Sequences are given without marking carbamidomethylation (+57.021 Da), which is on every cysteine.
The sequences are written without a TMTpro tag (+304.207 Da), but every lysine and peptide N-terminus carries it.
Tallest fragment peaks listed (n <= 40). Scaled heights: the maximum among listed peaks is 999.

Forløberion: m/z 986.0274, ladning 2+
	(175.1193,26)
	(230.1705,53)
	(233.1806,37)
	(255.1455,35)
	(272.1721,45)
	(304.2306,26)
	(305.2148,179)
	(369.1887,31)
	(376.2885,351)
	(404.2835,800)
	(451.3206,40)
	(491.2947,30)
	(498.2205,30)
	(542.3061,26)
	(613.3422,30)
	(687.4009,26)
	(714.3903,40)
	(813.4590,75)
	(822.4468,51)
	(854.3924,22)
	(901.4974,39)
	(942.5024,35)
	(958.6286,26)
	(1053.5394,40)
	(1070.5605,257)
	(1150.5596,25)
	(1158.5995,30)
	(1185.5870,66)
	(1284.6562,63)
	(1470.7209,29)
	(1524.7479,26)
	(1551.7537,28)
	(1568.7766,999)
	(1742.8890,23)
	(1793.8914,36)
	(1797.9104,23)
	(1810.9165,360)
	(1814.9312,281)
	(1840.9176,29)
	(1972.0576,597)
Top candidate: VPGEVDQEVTAGVNPR
Posterior probability: 99%
Other candidates: none
Mass error: +0.5 ppm
Matched intensity: 45%
Cleavages seen: 12 of 15
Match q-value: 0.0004
Protein: Tenascin-X (TNXB, A0A9F5JBY9)
Precursor neutral mass: 1970.040 Da
Assigned peaks: y1 at 175.12, y2-NH3 at 255.15, y2 at 272.17, tag ion at 305.21, y3-NH3 at 369.19, a1 at 376.29, b1 at 404.28, PGEVD internal at 498.22, y5 at 542.31, y6 at 613.34, b4 at 687.40, y7 at 714.39, y8 at 813.46, b6 at 901.50, y9 at 942.50, y10-NH3 at 1053.54, y10 at 1070.56, b8 at 1158.60, y11 at 1185.59, y12 at 1284.66, y14 at 1470.72

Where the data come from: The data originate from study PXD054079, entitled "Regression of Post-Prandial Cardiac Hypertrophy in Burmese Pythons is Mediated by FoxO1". Sample: Python bivittatus. Sample details: material: heart ventricle tissue; mixed: pooled feeding timepoints (TMT multiplex). The peptides come from proteins digested with trypsin. Acquisition was done on Q Exactive HF-X. The software merged each recognised isotope cluster into one peak at charge 1.